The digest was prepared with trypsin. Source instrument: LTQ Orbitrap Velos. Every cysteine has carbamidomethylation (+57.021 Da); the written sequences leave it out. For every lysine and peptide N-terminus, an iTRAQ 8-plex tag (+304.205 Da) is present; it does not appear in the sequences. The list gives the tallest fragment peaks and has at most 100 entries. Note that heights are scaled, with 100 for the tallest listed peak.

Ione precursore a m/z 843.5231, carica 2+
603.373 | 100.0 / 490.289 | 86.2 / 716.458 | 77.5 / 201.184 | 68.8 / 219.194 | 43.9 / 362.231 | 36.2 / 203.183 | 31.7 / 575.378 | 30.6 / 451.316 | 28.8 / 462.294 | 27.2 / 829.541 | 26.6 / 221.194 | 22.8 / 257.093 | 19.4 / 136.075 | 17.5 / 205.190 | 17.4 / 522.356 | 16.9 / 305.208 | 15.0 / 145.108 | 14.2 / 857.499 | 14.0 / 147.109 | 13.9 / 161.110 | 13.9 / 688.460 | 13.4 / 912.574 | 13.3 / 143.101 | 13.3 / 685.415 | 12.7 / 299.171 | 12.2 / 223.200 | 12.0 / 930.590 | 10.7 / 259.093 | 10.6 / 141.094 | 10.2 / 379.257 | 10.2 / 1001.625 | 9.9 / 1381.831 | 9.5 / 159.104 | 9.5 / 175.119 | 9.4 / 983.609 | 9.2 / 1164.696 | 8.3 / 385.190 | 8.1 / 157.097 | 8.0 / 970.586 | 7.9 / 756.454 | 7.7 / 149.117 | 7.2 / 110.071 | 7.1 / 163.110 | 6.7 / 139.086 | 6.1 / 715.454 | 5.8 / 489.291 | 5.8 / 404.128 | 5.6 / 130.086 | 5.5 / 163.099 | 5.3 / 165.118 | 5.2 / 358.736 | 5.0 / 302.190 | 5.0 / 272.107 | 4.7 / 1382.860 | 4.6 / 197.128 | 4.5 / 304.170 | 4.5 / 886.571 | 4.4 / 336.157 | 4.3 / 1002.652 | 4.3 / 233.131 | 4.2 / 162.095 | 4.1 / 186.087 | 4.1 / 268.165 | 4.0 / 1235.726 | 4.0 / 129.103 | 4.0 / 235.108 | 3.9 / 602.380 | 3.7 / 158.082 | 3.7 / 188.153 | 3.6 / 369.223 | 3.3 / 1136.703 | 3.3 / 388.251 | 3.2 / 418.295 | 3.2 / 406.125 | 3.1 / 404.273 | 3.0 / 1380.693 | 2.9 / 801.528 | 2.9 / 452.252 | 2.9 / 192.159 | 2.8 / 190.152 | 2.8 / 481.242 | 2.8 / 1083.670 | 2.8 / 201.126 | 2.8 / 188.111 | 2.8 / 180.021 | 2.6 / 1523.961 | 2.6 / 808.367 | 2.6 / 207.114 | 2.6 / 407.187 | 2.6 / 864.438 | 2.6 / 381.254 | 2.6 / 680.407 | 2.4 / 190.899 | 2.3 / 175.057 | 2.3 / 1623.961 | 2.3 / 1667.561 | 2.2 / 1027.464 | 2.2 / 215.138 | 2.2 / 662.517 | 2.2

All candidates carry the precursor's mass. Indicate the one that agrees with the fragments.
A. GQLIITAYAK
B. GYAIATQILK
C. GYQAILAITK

(A)
A count of matched b and y ions gives 16 for A, 3 for B and 3 for C.

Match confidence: near certain, 99%
Peaks accounted for:
y1 +K: 451.316
y2 +A: 522.356
y3 +Y: 685.415
y4 +A: 756.454
y5 +T: 857.499
y6 +I: 970.586
y7 +I: 1083.670
b1 +G: 362.231
b2 +Q: 490.289
b3 +L: 603.373
b4 +I: 716.458
b5 +I: 829.541
b6 +T: 930.590
b7 +A: 1001.625
b8 +Y: 1164.696
b9 +A: 1235.726
b6-H2O: 912.574
b7-H2O: 983.609
a2: 462.294
a3: 575.378
a4: 688.460
internal-IT-H2O: 197.128
internal-AY-CO: 207.114
internal-IT: 215.138
internal-AY: 235.108
imm. Y: 136.075